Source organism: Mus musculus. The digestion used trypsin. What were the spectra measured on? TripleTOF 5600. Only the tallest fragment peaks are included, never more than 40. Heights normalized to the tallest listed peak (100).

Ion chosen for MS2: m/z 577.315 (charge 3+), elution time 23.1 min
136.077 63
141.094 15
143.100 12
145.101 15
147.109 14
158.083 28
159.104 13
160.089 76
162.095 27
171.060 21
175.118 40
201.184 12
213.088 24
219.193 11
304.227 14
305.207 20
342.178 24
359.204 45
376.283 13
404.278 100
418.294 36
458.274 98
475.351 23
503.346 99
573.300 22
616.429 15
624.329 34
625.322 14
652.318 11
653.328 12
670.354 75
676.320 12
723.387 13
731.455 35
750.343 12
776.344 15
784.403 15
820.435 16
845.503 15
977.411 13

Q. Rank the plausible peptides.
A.
1. (+304.21)-VVIDNTNPDVPSR, 99%

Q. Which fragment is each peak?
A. y1 = 175.118; y3 = 359.204; y4 = 458.274; y5 = 573.300; y6 = 670.354; y7 = 784.403; b1 = 404.278; b2 = 503.346; b3 = 616.429; b4 = 731.455; b5 = 845.503; y3-NH3 = 342.178; y6-NH3 = 653.328; a1 = 376.283; a2 = 475.351; internal-PD = 213.088

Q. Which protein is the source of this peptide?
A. Bifunctional polynucleotide phosphatase/kinase (Pnkp, Q9JLV6), residues 418 to 430.

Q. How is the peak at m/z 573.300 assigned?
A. The peak at m/z 573.300 is y5: the last 5 residues (DVPSR), charge 1+.